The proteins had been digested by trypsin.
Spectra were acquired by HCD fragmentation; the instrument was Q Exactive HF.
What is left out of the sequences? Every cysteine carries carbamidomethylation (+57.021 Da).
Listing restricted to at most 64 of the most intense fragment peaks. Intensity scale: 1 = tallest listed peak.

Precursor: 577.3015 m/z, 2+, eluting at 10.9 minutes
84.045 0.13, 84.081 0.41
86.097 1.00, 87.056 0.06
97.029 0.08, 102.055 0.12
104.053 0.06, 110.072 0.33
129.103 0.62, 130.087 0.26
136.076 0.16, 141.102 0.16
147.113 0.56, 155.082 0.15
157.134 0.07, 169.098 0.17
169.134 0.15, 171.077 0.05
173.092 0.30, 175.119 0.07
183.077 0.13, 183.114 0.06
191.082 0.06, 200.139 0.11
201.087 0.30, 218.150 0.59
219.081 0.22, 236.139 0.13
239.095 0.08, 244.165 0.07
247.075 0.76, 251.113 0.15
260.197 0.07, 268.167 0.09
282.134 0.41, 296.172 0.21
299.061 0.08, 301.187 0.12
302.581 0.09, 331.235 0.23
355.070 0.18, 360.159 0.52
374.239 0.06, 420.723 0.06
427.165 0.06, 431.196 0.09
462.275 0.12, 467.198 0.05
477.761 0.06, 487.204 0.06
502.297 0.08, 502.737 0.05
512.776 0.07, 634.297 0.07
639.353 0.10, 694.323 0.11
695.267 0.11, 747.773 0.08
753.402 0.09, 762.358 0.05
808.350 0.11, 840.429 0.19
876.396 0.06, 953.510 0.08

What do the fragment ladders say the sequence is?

A neutral mass of 1152.588 Da follows from the precursor at m/z 577.3015 with charge 2+.

y ladder, starting at 19.018 for water plus a proton, read from the C-terminus:
y1 147.113: +128.095 = K
y2 260.197: +113.084 = L/I
y3 374.239: +114.042 = N
y4 502.297: +128.058 = Q
y5 639.353: +137.056 = H
y6 753.402: +114.049 = N
y7 840.429: +87.027 = S
y8 953.510: +113.081 = L/I
How far from the last y ion to MH+? 200.09 = possibly A + E

That gives (200.09 Da)LSNHQNLK; these steps do not settle the rest. L is written for L/I.

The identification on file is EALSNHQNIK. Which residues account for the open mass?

200.09 Da is EA, whose residues add up to 200.080.
Calculated mass 1152.589 Da; observed 1152.588 Da.

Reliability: 99%
Fragment ions: y1 147.113, y2 260.197, y3 374.239, y4 502.297, y5 639.353, y6 753.402, y7 840.429, y7++ 420.723, y8 953.510, y9++ 512.776, b2 201.087, y1-H2O 129.103, y1-NH3 130.087, b2-H2O 183.077, b6-H2O 634.297, b7-H2O 762.358, b8-H2O 876.396, a1 102.055, a2 173.092, int(SNHQ) 467.198, imm E-H2O 84.045, imm K-NH3 84.081, imm L/I 86.097, imm N 87.056, imm H 110.072